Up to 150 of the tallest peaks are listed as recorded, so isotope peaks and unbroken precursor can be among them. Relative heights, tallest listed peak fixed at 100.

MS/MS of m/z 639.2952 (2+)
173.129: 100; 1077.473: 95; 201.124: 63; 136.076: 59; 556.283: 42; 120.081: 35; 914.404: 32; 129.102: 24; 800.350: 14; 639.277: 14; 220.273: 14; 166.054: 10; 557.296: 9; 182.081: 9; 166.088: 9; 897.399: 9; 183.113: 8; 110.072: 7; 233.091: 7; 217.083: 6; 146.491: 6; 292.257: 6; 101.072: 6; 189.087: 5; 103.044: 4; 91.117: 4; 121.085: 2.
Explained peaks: 166.09 -> y1+ +F | 556.28 -> y4+ +FRS | 800.35 -> y6+ +ED | 914.40 -> y7+ +N | 1077.47 -> y8+ +Y | 201.12 -> b2+ +TV | 183.11 -> b2-H2O+ | 173.13 -> a2+ | 120.08 -> imm(F) | 136.08 -> imm(Y) | 121.09 -> imm(F) isotope
Possible peptides:
- TVYNEDFRSF (high)
Share of listed intensity explained: 77%
Bonds covered: 5 of 9
Protein's organism: Homo sapiens
Precursor neutral mass: 1276.576 Da
Residues the ladder does not order: T1-V2, E5-D6, F7-S9

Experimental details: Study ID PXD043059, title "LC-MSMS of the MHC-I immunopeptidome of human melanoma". The sample analysed here came from Homo sapiens. Recorded for this sample: extract: MHC class I immunoprecipitated peptides. Proteolytic digestion was not part of the sample preparation. Spectra from orbitrap.